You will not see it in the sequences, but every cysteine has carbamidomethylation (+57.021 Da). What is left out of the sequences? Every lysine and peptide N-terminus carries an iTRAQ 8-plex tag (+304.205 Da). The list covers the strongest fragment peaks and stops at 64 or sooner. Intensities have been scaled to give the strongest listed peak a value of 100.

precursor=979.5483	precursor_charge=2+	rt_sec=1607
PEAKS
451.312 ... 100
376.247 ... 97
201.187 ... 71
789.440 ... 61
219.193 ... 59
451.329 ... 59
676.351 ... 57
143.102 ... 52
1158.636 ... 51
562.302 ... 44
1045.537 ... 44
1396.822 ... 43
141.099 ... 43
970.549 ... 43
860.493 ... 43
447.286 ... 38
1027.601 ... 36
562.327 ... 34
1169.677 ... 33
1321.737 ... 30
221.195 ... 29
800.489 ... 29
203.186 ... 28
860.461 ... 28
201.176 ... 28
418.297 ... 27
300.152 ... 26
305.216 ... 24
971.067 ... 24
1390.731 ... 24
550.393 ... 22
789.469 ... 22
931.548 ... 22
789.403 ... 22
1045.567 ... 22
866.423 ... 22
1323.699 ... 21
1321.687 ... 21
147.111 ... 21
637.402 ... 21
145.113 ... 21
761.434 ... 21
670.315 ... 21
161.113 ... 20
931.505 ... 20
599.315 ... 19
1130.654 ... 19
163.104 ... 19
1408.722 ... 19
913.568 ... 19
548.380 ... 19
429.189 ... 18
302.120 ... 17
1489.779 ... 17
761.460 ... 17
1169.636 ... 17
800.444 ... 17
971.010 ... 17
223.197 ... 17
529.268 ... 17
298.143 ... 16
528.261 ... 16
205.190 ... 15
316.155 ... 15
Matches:
  AADNIAANLYSVK, high
Modified residues: only the fixed ones | Chemical formula: C73[13C]14H144N22[15N]2O26 | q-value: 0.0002 | Residues the ladder does not order: none
Annotated peaks:
  451.31 y1
  376.25 b1
  789.44 b5
  676.35 b4
  1158.64 b9
  562.30 b3
  1396.82 y10
  970.55 precursor-H2O(2+)
  860.49 b6
  447.29 b2
  1027.60 y6
  1169.68 y8
  800.49 y4
  971.07 precursor-NH3(2+)
  1390.73 b11-H2O
  550.39 y2
  1045.57 b8
  1321.69 b10
  931.51 b7
  1408.72 b11
  913.57 y5
  1489.78 b12-H2O

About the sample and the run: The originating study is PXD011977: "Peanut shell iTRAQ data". The sample analysed here came from Arachis hypogaea. Recorded for this sample: run type: fraction series; material: shell; extract: high-pH reversed-phase peptide fraction; itraq channels: mixed treatment conditions. For digestion, trypsin was used. Acquired on TripleTOF 5600.